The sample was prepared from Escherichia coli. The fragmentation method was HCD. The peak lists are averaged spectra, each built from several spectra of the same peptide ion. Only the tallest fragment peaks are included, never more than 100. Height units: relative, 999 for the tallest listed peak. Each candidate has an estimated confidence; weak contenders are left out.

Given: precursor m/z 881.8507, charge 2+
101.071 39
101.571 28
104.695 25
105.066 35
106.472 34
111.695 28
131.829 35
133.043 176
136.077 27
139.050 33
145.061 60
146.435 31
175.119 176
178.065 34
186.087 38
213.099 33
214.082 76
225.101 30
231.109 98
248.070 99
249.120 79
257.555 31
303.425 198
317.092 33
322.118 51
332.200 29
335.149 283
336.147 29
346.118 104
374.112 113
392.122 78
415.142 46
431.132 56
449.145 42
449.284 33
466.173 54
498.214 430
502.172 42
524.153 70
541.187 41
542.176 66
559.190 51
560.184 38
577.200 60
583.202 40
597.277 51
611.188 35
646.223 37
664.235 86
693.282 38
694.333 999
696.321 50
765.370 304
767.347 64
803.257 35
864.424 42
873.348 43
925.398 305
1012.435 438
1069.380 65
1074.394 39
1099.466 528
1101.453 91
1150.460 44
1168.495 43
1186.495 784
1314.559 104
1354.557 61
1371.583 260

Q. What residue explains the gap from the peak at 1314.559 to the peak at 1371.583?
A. Between the peaks lies a gap of 57.024, matching glycine (G), for which the residue mass is 57.021.

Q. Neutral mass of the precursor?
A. In daltons, 1761.687, from (m/z − 1.00728) × 2.

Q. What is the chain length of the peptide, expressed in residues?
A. 16 residues.

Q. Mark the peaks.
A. 175.12 (y1 +R), 335.15 (y2 +C(cam)), 498.21 (y3 +Y), 597.28 (y4 +V), 694.33 (y5 +P), 765.37 (y6 +A), 925.40 (y7 +C(cam)), 1012.44 (y8 +S), 1099.47 (y9 +S), 1186.50 (y10 +S), 1314.56 (y11 +Q), 1371.58 (y12 +G), 145.06 (b2 +GS), 392.12 (b4 +SC(cam)), 449.15 (b5 +G), 577.20 (b6 +Q), 664.24 (b7 +S), 1069.38 (b11), 1168.50 (y10-H2O), 1354.56 (y12-NH3), 214.08 (b3-H2O), 374.11 (b4-H2O), 431.13 (b5-H2O), 559.19 (b6-H2O), 560.18 (b6-NH3), 646.22 (b7-H2O), 873.35 (precursor-NH3++), 186.09 (internal-GQ), 248.07 (internal-SC(cam)), 346.12 (internal-C(cam)GQ), 101.07 (imm Q), 133.04 (imm C(cam)), 136.08 (imm Y), 336.15 (y2 13C)

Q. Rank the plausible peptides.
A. GSSC(cam)GQSSSC(cam)APVYC(cam)R, 0.99